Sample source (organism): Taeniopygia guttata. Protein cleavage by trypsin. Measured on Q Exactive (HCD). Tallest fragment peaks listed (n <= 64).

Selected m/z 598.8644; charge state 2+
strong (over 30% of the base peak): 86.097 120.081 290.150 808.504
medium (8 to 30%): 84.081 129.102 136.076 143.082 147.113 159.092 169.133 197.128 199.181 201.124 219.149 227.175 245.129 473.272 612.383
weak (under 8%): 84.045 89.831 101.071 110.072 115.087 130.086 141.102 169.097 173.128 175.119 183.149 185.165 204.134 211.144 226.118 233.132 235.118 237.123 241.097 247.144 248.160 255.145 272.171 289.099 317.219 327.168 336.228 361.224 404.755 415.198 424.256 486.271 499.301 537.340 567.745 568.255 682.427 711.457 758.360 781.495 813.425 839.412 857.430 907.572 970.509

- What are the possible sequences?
  AAFVPVLNIPR
Conf.: firm

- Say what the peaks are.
  175.119 y1, 272.171 y2, 499.301 y4, 612.383 y5, 711.457 y6, 808.504 y7, 404.755 y7++, 907.572 y8, 143.082 b2, 290.150 b3, 486.271 b5, 255.145 y2-NH3, 115.087 a2, 169.133 internal VP-CO, 183.149 internal IP-CO, 197.128 internal VP, 211.144 internal IP, 219.149 internal FV-CO, 247.144 internal FV, 424.256 internal PVLN, 537.340 internal PVLNI, 86.097 imm(L/I), 120.081 imm(F)

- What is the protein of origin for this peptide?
  Prune exopolyphosphatase 1 (PRUNE1, H0Z2X1), residues 55 to 65.

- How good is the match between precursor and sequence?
  A theoretical m/z of 598.8611 puts the error at +5.4 ppm.

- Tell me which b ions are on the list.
  b2, b3 and b5.